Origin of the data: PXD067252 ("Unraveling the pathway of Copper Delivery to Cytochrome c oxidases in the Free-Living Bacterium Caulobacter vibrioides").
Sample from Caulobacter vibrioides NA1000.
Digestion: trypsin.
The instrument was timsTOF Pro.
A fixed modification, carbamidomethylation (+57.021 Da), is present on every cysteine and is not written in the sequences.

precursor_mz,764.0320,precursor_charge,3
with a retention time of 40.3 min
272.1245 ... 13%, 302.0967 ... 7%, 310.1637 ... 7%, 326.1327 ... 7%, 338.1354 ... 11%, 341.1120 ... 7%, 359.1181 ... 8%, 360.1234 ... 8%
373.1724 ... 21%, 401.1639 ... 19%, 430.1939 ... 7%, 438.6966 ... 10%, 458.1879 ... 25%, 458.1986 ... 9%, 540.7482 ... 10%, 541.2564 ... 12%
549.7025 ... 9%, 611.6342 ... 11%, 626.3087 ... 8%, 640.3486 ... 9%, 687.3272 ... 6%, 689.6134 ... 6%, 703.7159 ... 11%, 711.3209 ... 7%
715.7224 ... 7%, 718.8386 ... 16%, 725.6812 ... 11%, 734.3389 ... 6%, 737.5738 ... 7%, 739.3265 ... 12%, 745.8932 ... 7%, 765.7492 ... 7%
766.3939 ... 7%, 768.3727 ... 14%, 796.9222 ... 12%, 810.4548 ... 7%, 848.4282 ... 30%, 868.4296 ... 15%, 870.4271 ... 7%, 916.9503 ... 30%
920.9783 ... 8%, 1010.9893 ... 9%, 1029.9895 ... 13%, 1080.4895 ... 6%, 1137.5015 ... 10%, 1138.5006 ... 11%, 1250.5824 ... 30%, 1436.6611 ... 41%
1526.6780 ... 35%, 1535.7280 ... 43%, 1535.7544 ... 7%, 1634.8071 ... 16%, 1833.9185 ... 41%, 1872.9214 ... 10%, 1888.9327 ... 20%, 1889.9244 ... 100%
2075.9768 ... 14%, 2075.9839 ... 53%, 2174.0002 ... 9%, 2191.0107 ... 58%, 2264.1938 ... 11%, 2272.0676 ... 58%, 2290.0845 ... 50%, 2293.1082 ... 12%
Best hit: VDGEGPTVVWLGGFHSDMTGTK (99%)
Modifications: none
Error: +0.3 ppm
Bonds covered: 14 of 21
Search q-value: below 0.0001
From protein: Palmitoyl-protein thioesterase ABHD10, mitochondrial (CCNA_01105, A0A0H3C5J8)
Protein's organism: Caulobacter vibrioides
Neutral mass: 2289.074 Da
Peak labels: {"y18": 1889.9244, "y21": 2191.0107, "y20": 2075.9839, "precursor": 2290.0845, "y14": 1535.7280, "y13": 1436.6611, "y17++": 916.9503, "y12": 1250.5824, "b5": 458.1879, "a4": 373.1724, "b4": 401.1639, "y13++": 718.8386, "y15": 1634.8071, "y16++": 868.4296, "y14++": 768.3727, "y20-NH3++": 1029.9895, "b3": 272.1245, "y7": 739.3265, "y11 M+1": 1138.5006, "y10++": 540.7482, "y11": 1137.5015, "y18-NH3": 1872.9214, "y8++": 438.6966, "y21-NH3": 2174.0002, "internal-DGEG": 359.1181, "a5": 430.1939, "internal-DGE": 302.0967, "y10": 1080.4895}